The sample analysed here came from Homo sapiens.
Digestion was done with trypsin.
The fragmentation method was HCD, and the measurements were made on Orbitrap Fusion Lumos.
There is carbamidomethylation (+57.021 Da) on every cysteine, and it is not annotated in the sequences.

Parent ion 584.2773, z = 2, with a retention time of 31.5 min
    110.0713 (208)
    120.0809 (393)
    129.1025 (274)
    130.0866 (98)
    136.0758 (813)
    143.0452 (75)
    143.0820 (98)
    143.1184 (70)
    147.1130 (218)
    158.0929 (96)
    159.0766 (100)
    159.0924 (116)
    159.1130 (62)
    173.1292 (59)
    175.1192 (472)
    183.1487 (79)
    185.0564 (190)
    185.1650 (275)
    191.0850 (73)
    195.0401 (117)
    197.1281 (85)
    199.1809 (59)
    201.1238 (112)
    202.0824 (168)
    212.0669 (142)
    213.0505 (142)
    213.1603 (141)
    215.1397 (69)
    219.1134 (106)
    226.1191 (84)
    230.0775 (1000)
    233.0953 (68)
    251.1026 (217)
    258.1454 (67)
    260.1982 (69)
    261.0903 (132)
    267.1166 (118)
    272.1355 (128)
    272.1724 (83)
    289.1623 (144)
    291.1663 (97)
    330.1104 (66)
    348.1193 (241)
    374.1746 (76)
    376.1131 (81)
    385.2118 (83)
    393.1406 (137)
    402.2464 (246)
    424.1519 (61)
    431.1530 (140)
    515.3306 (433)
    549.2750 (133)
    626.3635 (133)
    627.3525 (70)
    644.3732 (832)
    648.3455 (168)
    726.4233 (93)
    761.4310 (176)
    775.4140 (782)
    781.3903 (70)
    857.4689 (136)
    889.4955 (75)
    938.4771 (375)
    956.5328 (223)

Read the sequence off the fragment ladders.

Precursor m/z 584.2773, charge 2+, neutral mass 1166.540 Da.

y ladder, read from the C-terminal end, beginning with water plus a proton (19.018):
y1 175.1192: +156.1014 = R
y2 289.1623: +114.0431 = N
y3 402.2464: +113.0841 = L/I
y4 515.3306: +113.0842 = L/I
y5 644.3732: +129.0426 = E
y6 775.4140: +131.0408 = M
y7 938.4771: +163.0631 = Y
Beyond the last y ion, up to the whole peptide (MH+): 229.07 = a gap that may be D + N (this step gives no order)

From a start of one proton (1.007), the b ions read from the N-terminal end:
b2 230.0775: +229.0702 = a gap that may be D + N (this step gives no order)
b3 393.1406: +163.0631 = Y

So far the sequence reads {229.0702}YMELLNR, with masses in place of the unread parts. L = Leu or Ile.

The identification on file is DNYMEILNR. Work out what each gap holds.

- DN: calculated 229.070, observed 229.0702
The peptide's calculated mass is 1166.539 Da.

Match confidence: 99%
Annotated peaks:
136.0758 → immonium Y
158.0929 → y1-17
175.1192 → y1
202.0824 → a2
212.0669 → b2-18
213.0505 → b2-17
230.0775 → b2
233.0953 → ME-28 internal
261.0903 → ME internal
272.1355 → y2-17
289.1623 → y2
374.1746 → MEI internal
376.1131 → b3-17
393.1406 → b3
402.2464 → y3
424.1519 → YME internal
515.3306 → y4
626.3635 → y5-18
627.3525 → y5-17
644.3732 → y5
775.4140 → y6
938.4771 → y7